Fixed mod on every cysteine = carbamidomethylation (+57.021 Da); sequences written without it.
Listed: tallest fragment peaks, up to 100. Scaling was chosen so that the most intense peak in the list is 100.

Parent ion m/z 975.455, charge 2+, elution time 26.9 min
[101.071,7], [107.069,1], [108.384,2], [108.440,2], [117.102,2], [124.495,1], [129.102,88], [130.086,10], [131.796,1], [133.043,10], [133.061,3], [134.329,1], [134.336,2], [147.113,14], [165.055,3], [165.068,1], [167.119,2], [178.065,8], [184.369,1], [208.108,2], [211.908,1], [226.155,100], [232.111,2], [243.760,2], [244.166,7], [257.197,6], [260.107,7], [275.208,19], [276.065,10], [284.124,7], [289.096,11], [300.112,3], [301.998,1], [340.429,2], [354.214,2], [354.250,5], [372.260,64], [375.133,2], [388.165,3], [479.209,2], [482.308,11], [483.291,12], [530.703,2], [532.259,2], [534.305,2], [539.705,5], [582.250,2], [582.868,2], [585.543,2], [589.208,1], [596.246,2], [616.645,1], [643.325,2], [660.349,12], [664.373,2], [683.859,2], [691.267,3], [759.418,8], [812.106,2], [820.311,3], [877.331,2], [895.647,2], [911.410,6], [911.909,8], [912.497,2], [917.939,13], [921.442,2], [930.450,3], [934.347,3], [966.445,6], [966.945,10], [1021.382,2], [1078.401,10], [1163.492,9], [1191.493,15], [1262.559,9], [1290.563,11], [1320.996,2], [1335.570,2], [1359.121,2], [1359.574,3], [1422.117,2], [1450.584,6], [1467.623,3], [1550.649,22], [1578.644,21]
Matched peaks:
y1: 147.113
y2: 275.208
y3: 372.260
y5: 660.349
y6: 759.418
y16 2+: 917.939
b2: 276.065
b3: 375.133
b5: 691.267
b6: 820.311
b7: 877.331
b8: 934.347
b9: 1021.382
b10: 1078.401
b10 2+: 539.705
b11: 1191.493
b11 2+: 596.246
b12: 1290.563
b13: 1450.584
b14: 1578.644
y1-H2O: 129.102
y1-NH3: 130.086
y2-H2O: 257.197
y3-H2O: 354.250
y4-H2O: 482.308
y4-NH3: 483.291
y5-NH3: 643.325
y8-NH3: 912.497
b10-H2O 2+: 530.703
a11: 1163.492
a12: 1262.559
a14: 1550.649
parent-H2O 2+: 966.445
parent-NH3 2+: 966.945
internal PK: 226.155
internal CV-CO: 232.111
internal CV: 260.107
internal CQ: 289.096
internal QPK: 354.214
internal VCQ: 388.165
immonium Q: 101.071
immonium C(cam): 133.043
Leading candidate: DCVCREGGSGIVCQPKK
Assignment confidence: 0.99
Modified residues: only the fixed ones | Calculated monoisotopic mass: 1948.8917 Da | Cleavages seen: 15 of 16 | Precursor neutral mass: 1948.895 Da | Order not shown by the fragments: C4-R5

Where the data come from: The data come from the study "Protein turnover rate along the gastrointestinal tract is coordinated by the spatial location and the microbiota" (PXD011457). The sample was obtained from Mus musculus. The digest was prepared with trypsin. The fragments were produced by HCD.